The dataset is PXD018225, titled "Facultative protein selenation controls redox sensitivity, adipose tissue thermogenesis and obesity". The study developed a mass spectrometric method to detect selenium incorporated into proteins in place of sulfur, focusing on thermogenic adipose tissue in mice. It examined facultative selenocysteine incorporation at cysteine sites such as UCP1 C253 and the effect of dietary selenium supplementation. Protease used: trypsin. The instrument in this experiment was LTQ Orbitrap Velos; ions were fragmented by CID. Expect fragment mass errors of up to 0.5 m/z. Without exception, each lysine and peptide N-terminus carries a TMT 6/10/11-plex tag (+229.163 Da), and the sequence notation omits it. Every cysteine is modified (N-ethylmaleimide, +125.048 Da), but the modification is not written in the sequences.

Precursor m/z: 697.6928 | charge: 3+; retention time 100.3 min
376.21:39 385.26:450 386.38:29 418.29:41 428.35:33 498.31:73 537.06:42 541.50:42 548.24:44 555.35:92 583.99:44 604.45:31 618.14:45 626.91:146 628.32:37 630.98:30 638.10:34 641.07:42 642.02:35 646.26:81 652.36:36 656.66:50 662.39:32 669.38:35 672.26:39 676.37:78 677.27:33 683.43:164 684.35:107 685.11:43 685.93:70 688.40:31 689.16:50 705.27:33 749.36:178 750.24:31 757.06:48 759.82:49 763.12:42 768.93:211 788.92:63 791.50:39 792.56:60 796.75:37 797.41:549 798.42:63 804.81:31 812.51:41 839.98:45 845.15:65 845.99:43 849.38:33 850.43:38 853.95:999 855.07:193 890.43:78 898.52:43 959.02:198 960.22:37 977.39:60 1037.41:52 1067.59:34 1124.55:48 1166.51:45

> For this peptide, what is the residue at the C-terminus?
R = arginine.

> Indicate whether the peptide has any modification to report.
None to report.

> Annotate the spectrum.
385.26 = y3, 386.38 = y3+i, 498.31 = y4, 555.35 = y5, 683.43 = y6, 768.93 = b10^2, 791.50 = b4, 797.41 = y7 or b11^2, 853.95 = b12^2, 890.43 = b5, 959.02 = b14^2, 1037.41 = b6, 1166.51 = b7

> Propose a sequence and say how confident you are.
- DAFCVFEQNQGLPLR (99%)

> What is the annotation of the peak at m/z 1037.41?
You are looking at b6 at m/z 1037.41, which corresponds to the first 6 residues (DAFCVF), charge 1+.

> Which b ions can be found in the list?
b4, b5, b6, b7, b10, b12 and b14.